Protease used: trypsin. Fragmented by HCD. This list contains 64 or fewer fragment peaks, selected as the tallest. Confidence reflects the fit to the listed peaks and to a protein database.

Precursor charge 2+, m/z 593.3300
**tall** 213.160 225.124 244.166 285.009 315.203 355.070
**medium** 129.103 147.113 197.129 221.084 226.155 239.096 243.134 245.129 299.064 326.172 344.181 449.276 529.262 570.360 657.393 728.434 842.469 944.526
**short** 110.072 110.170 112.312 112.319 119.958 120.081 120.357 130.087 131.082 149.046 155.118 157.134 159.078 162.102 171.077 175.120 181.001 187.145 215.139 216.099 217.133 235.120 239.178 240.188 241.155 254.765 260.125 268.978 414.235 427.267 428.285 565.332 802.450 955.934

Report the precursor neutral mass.
The neutral mass is 1184.645 Da, from (m/z − 1.00728) × 2.

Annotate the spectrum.
147.113 y_1 +K; 244.166 y_2 +P; 315.203 y_3 +A; 428.285 y_4 +I; 570.360 y_6 +AA; 657.393 y_7 +S; 728.434 y_8 +A; 842.469 y_9 +N; 243.134 b_2 +(+42.01)-SI; 344.181 b_3 +T; 529.262 b_5 +NA; 129.103 y_1-H2O; 130.087 y_1-NH3; 226.155 y_2-H2O; 225.124 b_2-H2O; 326.172 b_3-H2O; 215.139 a_2; 131.082 internal AS-CO; 159.078 internal AS; 216.099 internal TN

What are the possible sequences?
(+42.01)-SITNASAAIAPK
Estimated confidence: very strong

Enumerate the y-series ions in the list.
y1, y2, y3, y4, y6, y7, y8 and y9.